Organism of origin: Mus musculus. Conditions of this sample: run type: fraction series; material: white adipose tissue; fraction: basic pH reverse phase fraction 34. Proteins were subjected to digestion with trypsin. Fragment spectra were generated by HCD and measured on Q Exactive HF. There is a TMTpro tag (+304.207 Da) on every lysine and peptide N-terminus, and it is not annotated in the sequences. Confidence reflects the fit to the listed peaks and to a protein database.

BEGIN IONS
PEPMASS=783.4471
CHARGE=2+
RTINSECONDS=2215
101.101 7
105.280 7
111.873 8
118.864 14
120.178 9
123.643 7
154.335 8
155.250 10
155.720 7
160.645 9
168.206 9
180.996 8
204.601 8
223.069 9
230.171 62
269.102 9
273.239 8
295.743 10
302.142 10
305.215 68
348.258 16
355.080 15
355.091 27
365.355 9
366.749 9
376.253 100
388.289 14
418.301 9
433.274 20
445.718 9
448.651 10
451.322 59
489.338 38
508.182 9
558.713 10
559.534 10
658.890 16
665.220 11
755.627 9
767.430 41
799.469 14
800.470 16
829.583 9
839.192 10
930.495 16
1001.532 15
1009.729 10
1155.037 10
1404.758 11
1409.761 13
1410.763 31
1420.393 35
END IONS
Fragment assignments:
mz,ion
451.322,y1 +K
799.469,y4 +YAN
376.253,b1 +A
489.338,b2 +I
767.430,b4 +YD
930.495,b5 +Y
1001.532,b6 +A
348.258,a1
305.215,tag ion
Hits:
1) AIYDYANK, probability 0.99
Molecular formula: C60[13C]14H114N12[15N]4O20
Error: +3.2 ppm
Backbone bonds with an ion: 6 of 7
Protein: Apolipoprotein B-100 (Apob, E9Q414)
Stretches of unproven order: Y3-D4